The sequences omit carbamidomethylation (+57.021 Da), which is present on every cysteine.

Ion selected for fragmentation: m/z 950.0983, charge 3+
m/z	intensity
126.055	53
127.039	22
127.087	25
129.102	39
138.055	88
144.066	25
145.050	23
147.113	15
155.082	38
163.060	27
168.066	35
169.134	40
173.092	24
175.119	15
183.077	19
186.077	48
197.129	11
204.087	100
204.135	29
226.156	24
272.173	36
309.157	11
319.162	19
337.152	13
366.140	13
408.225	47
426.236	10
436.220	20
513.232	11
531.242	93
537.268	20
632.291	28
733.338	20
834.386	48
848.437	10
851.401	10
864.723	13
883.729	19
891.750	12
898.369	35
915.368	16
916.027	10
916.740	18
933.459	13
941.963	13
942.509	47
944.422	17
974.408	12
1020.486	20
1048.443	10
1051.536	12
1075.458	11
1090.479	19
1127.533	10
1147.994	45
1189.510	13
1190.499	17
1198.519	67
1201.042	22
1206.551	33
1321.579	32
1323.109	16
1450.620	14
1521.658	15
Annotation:
* 531.242 = y5
* 834.386 = y8
* 129.102 = y1-H2O
* 1206.551 = y12
* 1321.579 = y13
* 204.135 = y2
* 632.291 = y6
* 173.092 = a2
* 733.338 = y7
* 436.220 = b5-H2O
* 537.268 = b6-H2O
* 1020.486 = y10
* 319.162 = y3
* 183.077 = b2-H2O
* 1090.479 = y21 2+
* 944.422 = precursor-NH3 3+
* 1521.658 = y15
* 147.113 = y1
* 1450.620 = y14
* 337.152 = b4-H2O
* 933.459 = y9
* 513.232 = y5-H2O
Match: EAGPVTNGESEQKAEN[Deamidated]GESVTTTPDDGK (99%)
Modified residues: deamidation on N16
Molecular formula: C114H182N32O53
Precursor error: +7.0 ppm
Cleavages seen: 14 of 27
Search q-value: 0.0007
From protein: Uncharacterized protein (A0A8R2QW25)
Location: 88-115
Organism: Bombyx mori
Neutral mass: 2847.273 Da
Residues the ladder does not order: E1-N7, G8-K13, G17-E18, P24-D25

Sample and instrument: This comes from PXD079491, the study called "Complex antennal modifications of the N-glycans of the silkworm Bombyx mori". The sample under study is from Bombyx mori. Experimental condition: extract: HILIC glycopeptide enrichment, trypsin in-solution digest. Proteins were proteolysed with trypsin. The instrument was Q Exactive HF, and the fragmentation method was HCD.